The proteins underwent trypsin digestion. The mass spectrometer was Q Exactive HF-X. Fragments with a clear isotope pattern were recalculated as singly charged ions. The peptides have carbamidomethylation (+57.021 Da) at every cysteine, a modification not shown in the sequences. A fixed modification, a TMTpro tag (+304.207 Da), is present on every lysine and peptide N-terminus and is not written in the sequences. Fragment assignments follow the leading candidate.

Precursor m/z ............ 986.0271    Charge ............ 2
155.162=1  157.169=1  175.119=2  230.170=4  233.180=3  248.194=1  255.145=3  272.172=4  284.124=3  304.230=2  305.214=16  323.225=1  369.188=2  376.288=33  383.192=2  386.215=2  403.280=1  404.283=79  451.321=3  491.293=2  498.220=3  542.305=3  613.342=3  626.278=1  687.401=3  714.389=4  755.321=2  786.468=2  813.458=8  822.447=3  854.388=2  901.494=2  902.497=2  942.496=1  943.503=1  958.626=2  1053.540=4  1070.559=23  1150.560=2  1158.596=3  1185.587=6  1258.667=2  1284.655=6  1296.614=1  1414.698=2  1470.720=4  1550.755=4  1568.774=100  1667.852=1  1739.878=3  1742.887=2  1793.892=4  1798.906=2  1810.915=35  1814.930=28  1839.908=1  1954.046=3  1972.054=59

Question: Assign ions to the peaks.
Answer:
ion	m/z
y1 +R	175.119
y2 +P	272.172
y3 +N	386.215
y5 +GV	542.305
y6 +A	613.342
y7 +T	714.389
y8 +V	813.458
y9 +E	942.496
y10 +Q	1070.559
y11 +D	1185.587
y12 +V	1284.655
y14 +GE	1470.720
b1 +V	404.283
b4 +PGE	687.401
b5 +V	786.468
b6 +D	901.494
b8 +QE	1158.596
y2-NH3	255.145
y3-NH3	369.188
y10-NH3	1053.540
y15-NH3	1550.755
a1	376.288
internal PGE	284.124
internal PGEV	383.192
internal PGEVD	498.220
internal PGEVDQ	626.278
cleaved tag	305.214
b6 iso1	902.497

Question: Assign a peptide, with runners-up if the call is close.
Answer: VPGEVDQEVTAGVNPR
Estimated confidence: 99%